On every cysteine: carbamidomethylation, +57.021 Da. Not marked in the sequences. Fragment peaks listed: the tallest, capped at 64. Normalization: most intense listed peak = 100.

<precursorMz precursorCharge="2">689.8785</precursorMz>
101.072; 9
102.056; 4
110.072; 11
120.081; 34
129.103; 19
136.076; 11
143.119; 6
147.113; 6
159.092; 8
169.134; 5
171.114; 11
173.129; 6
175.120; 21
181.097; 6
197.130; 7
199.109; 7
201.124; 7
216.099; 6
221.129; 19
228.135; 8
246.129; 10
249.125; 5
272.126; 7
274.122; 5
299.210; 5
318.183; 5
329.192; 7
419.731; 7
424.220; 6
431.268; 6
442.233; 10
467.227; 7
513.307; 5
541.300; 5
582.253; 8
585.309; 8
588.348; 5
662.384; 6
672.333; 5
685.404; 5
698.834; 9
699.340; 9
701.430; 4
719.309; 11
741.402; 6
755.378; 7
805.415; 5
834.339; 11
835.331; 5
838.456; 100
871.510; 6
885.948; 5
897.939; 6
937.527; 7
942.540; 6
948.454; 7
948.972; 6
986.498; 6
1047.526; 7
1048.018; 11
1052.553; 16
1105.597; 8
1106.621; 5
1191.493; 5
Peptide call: GLGVDVPGVGQAPGR
Probability: 99%
Elemental formula: C59H99N19O19
Precursor error: +4.3 ppm
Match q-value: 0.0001
Organism: Homo sapiens
Precursor neutral mass: 1377.742 Da
Residues the ladder does not order: G1-L2, G8-V9, G10-A12, P13-G14
Annotated peaks: 838.456 is y9; 175.120 is y1; 1052.553 is y11; 171.114 is b2; 442.233 is b5; 101.072 is imm Q; 585.309 is y6; 228.135 is b3; 419.731 is y9 2+; 329.192 is y3; 937.527 is y10; 272.126 is int GVD; 741.402 is y8; 424.220 is b5-H2O; 143.119 is a2; 541.300 is b6; 513.307 is a6

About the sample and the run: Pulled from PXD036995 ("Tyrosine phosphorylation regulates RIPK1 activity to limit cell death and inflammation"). Species of origin: Homo sapiens. Recorded for this sample: strain: HEK293T; material: cells; genotype: overexpression of Flag-tagged human RIPK1; treatment: anti-Flag pull-down of Flag-RIPK1; extract: anti-Flag immunoprecipitate, in-gel tryptic digest. Proteins were proteolysed with trypsin. Peptides were fragmented with HCD and the spectra were recorded on Orbitrap Fusion.